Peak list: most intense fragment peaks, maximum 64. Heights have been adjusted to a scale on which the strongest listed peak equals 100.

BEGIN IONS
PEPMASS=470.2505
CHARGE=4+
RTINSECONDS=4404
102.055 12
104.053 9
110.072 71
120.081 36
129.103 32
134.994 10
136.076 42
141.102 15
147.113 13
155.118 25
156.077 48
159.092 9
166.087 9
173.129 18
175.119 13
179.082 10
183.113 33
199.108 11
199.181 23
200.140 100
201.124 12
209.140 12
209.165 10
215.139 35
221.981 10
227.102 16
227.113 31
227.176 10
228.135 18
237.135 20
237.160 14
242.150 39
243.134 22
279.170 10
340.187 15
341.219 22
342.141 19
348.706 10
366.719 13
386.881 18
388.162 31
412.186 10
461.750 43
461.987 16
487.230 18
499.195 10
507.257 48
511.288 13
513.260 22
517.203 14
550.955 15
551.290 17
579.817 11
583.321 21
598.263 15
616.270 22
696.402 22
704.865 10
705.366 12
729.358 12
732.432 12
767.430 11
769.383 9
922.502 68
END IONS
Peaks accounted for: 102.055 -> imm. E, 110.072 -> imm. H, 136.076 -> imm. Y, 156.077 -> y1, 199.108 -> int. PE-CO, 199.181 -> int. LL-CO, 200.140 -> a2, 209.140 -> int. HV-CO, 215.139 -> int. LE-CO, 227.102 -> int. PE, 227.113 -> y2, 227.176 -> int. LL, 228.135 -> b2, 237.135 -> int. HV, 243.134 -> int. LE, 340.187 -> int. PEL, 341.219 -> b3, 342.141 -> y3, 348.706 -> y6++, 386.881 -> y10+++, 388.162 -> int. SYH, 461.750 -> y8++, 487.230 -> int. SYHV, 511.288 -> y9++, 513.260 -> y13+++, 517.203 -> int. ESYH, 550.955 -> y14+++, 551.290 -> b14+++, 579.817 -> y10++, 583.321 -> y5, 696.402 -> y6, 769.383 -> y13++, 922.502 -> y8
Suggested sequence: NLLESYHVPELIKDAH
How sure: 0.99
Other candidates: n/a
Mods: none
Error: +2.4 ppm
Bonds covered: 10 of 15
From protein: Leucine-rich PPR motif-containing protein, mitochondrial (LRPPRC, P42704)
Position in protein: 628-643
Protein's organism: Homo sapiens
Neutral mass: 1876.973 Da
Residues the ladder does not order: N1-L2, E4-Y6, P9-E10, I12-K13

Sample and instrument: The sample is from Homo sapiens. The sample: material: bladder tissue; method: LC-MS/MS, Q Exactive HF. Fragmented by HCD.